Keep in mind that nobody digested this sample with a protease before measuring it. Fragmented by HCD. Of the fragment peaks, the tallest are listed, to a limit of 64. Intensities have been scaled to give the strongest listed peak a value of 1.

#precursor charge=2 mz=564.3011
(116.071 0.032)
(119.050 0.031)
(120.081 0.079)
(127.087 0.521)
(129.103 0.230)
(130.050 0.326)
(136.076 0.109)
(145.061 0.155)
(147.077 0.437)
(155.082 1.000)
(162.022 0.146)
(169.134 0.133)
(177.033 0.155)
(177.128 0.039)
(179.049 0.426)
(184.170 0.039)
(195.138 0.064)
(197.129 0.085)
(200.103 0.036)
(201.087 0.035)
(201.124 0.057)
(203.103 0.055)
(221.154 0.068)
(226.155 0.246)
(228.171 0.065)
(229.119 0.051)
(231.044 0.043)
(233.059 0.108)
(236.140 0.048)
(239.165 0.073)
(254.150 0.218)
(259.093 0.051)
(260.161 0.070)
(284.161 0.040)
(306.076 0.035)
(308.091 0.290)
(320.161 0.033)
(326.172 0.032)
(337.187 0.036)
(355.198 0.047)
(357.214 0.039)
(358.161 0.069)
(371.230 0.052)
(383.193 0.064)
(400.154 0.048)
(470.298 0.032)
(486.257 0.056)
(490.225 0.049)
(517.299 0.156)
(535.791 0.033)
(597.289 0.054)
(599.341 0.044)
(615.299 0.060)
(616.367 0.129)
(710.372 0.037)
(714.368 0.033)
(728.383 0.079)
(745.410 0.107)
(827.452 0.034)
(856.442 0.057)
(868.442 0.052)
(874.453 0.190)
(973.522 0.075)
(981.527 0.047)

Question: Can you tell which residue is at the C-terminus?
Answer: Residue: glutamine (Q).

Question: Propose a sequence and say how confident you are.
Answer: GPVEEVKELQ, probability 0.99

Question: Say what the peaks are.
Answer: 127.087 a2; 130.050 y1-NH3; 147.077 y1; 155.082 b2; 169.134 int(PV-CO); 197.129 int(PV); 201.124 int(VE-CO); 226.155 a3; 228.171 int(VK); 229.119 int(VE); 236.140 b3-H2O; 254.150 b3; 259.093 int(EE); 260.161 y2; 326.172 int(PVE); 355.198 a4; 357.214 int(EVK); 358.161 int(VEE); 371.230 int(KEL); 383.193 b4; 470.298 int(VKEL); 486.257 int(EEVK); 517.299 y4; 535.791 y9++; 599.341 y5-NH3; 616.367 y5; 728.383 y6-NH3; 745.410 y6; 856.442 y7-H2O; 868.442 b8; 874.453 y7; 973.522 y8; 981.527 b9

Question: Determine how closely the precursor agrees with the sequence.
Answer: The m/z calculates to 564.3008, so the error is +0.6 ppm.